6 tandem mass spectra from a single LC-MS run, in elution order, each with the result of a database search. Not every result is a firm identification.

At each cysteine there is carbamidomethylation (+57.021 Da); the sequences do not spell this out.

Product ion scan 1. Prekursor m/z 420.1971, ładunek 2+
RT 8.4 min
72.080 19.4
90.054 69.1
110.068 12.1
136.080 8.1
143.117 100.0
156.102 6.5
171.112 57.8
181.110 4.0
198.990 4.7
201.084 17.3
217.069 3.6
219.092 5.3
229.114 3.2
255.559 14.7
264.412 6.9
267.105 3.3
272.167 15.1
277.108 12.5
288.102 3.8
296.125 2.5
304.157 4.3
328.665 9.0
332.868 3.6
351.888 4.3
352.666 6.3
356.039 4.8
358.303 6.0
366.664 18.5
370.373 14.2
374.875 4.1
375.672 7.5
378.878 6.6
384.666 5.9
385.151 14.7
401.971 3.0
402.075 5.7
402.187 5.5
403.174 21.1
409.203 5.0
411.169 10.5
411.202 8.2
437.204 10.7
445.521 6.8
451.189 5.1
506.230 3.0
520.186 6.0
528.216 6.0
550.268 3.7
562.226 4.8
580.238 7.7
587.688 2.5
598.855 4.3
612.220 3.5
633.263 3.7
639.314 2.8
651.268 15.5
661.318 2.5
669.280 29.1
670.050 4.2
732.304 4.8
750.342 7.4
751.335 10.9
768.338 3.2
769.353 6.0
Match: no reliable match
Precursor neutral mass: 838.380 Da

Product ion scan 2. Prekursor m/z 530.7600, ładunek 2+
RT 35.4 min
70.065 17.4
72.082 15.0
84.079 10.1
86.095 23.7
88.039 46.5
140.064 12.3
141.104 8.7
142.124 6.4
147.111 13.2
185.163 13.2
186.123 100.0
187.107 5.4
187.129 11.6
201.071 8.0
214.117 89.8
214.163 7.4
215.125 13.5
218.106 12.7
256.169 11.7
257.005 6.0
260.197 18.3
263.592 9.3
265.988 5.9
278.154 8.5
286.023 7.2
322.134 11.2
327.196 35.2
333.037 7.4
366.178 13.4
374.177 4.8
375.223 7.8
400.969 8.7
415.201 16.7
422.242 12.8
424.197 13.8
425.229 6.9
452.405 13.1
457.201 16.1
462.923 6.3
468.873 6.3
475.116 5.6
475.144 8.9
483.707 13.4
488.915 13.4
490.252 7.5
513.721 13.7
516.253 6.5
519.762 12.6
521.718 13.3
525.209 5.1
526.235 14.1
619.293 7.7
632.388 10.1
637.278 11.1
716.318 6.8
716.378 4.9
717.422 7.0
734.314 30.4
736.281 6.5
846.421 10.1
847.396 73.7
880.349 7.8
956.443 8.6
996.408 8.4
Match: no peptide assigned
Precursor neutral mass: 1059.505 Da

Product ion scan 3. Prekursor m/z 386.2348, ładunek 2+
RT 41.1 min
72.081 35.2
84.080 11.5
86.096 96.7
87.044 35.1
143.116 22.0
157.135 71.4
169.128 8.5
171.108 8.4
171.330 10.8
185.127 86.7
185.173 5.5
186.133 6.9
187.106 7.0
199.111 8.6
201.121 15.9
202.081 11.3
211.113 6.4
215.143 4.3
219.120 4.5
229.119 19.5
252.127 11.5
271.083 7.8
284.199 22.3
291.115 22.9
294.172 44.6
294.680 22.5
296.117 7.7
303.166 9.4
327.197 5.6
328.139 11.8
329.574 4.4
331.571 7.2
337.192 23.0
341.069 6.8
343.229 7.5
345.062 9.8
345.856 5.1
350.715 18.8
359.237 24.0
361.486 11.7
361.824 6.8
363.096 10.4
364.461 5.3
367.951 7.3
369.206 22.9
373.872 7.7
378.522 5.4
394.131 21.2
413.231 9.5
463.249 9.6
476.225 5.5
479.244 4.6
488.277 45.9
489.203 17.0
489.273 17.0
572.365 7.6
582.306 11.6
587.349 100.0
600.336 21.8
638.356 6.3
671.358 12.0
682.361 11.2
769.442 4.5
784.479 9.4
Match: not identified
Precursor neutral mass: 770.455 Da

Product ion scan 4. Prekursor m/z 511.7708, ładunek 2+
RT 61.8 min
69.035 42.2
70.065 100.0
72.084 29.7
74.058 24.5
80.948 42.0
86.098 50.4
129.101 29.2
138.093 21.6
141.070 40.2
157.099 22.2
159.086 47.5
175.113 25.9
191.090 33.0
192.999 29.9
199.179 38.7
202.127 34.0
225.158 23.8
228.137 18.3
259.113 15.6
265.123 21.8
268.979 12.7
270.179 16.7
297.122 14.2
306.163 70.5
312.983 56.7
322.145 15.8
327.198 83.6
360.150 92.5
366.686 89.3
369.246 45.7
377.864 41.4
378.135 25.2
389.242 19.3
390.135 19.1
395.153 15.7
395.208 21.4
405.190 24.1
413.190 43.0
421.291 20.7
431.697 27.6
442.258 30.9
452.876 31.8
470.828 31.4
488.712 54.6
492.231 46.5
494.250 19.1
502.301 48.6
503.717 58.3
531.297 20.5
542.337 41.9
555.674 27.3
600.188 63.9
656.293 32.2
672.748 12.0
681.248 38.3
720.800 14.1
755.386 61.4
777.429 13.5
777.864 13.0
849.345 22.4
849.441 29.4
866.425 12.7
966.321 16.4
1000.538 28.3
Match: not identified
Precursor neutral mass: 1021.527 Da

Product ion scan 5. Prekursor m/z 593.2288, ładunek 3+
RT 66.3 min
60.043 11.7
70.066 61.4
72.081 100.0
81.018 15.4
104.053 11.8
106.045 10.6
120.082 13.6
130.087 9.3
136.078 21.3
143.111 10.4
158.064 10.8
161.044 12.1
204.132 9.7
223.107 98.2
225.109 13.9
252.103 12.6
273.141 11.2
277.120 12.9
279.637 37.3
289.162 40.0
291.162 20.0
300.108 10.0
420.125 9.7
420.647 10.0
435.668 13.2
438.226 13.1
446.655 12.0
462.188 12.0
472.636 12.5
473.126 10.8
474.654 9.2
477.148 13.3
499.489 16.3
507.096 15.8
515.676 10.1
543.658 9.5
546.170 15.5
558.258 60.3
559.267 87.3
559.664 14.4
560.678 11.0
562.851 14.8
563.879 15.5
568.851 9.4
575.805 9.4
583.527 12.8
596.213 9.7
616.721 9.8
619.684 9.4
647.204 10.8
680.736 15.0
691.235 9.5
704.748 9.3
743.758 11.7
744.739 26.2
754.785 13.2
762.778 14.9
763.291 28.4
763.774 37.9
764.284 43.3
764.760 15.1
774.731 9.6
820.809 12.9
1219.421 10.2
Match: unknown
Precursor neutral mass: 1776.665 Da

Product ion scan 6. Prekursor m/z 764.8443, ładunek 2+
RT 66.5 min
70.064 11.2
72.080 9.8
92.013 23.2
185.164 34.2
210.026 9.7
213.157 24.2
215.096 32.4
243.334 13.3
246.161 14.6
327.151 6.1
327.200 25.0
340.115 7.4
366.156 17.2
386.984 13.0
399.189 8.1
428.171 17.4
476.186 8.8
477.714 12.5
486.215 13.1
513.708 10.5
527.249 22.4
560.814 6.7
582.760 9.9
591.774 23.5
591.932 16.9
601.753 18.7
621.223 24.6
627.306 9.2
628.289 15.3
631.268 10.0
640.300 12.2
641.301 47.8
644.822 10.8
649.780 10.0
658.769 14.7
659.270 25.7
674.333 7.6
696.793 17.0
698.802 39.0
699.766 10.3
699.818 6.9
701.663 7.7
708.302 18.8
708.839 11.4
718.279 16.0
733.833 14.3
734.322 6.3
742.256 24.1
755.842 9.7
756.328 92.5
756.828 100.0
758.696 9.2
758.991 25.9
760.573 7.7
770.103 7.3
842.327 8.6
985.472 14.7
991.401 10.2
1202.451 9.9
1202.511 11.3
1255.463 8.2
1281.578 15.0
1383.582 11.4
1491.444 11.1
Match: none found
Precursor neutral mass: 1527.674 Da

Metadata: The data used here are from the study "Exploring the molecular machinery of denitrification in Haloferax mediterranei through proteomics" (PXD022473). Sample source (organism): Haloferax mediterranei ATCC 33500. The study characterises the membrane proteome of the haloarchaeon Haloferax mediterranei grown anaerobically with nitrate (denitrifying conditions). Membranes were solubilised with Triton X-100 into micelles, which were enriched for denitrification enzymes by two anion-exchange chromatography steps, and the crude extract and eluates were analysed by LC-MS/MS. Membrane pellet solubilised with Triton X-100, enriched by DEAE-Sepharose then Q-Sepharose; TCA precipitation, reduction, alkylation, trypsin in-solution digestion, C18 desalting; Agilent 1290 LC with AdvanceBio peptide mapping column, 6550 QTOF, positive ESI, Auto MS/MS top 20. Sample details: strain: R-4 (ATCC 33500); material: membrane fraction (detergent micelles); genotype: wild type; treatment: anaerobic with 50 mM nitrate (denitrifying); time: 6 days anaerobic incubation; medium: 20% salt water with 0.5% yeast extract; extract: Triton X-100 solubilised membrane proteins; method: reversed-phase peptide LC, positive ESI QTOF, Auto MS/MS. Proteins were digested with trypsin. Fragmented by CID.